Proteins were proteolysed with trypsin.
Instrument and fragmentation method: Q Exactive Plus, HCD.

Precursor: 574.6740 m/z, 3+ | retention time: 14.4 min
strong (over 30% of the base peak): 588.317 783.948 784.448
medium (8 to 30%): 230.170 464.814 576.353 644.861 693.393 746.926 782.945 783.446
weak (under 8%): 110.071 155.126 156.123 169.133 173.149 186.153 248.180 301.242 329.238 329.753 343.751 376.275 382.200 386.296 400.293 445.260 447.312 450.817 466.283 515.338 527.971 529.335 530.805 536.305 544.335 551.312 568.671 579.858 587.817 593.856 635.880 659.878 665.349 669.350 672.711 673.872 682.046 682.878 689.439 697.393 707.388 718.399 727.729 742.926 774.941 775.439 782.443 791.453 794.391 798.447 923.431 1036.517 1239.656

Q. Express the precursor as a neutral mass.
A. First m/z − 1.00728, then × 3: 1721.000 Da.

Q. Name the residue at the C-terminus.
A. Lysine, written K.

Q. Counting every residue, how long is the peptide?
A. The peptide is 8 residues long.

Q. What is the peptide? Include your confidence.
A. [TMT6plex]-VK[TMT6plex]LEEEC[Carbamidomethyl]K[TMT6plex]
Reliability: confident, 99%
Not ruled out: none found

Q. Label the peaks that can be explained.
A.
ion	m/z
tag ion	230.170
a1	301.242
b1	329.238
b2++	343.751
y1	376.275
b3++	400.293
b4++	464.814
b5++	529.335
y2	536.305
precursor-H2O+++	568.671
b6++	593.856
y3	665.349
b7++	673.872
y7++	697.393
y4	794.391
y5	923.431
y6	1036.517

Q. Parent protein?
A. Cytochrome b-c1 complex subunit 6, mitochondrial (CTHT_0040770, G0SA26, Chaetomium thermophilum), residues 74 to 81.

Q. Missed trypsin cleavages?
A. 1 altogether: after K2.

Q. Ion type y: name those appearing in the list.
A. y1, y2, y3, y4, y5, y6 and y7.